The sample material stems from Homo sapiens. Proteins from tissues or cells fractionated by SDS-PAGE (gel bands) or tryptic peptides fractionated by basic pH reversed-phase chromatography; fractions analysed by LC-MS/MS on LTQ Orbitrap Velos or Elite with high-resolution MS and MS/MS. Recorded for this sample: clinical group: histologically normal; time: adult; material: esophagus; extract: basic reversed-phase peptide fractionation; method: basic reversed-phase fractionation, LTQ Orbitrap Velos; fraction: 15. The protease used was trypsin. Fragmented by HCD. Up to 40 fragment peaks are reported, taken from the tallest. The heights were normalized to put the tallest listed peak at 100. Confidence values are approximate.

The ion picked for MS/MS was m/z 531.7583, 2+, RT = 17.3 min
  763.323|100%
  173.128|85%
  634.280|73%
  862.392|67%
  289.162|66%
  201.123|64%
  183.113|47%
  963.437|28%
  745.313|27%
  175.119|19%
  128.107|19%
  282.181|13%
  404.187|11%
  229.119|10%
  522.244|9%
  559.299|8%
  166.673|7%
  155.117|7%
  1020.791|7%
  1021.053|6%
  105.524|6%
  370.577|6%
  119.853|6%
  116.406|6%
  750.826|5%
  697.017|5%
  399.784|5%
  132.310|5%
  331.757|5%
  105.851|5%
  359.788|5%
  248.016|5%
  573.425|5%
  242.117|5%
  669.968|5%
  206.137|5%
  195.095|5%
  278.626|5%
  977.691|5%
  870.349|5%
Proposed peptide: VTVETEDNR
Confidence in the match: 99%
Other possibilities: none
Molecular formula: C42H71N13O19
Calculated mass: 1061.4989 Da
Backbone bonds with an ion: 7 of 8
Species: Homo sapiens
Neutral mass: 1061.502 Da
Residues the ladder does not order: T5-E6
Peak assignments: y1 at 175.119; y2 at 289.162; y3 at 404.187; y5 at 634.280; y6 at 763.323; y7 at 862.392; y8 at 963.437; b2 at 201.123; y6-18 at 745.313; b2-18 at 183.113; b3-18 at 282.181; a2 at 173.128; int. VE at 229.119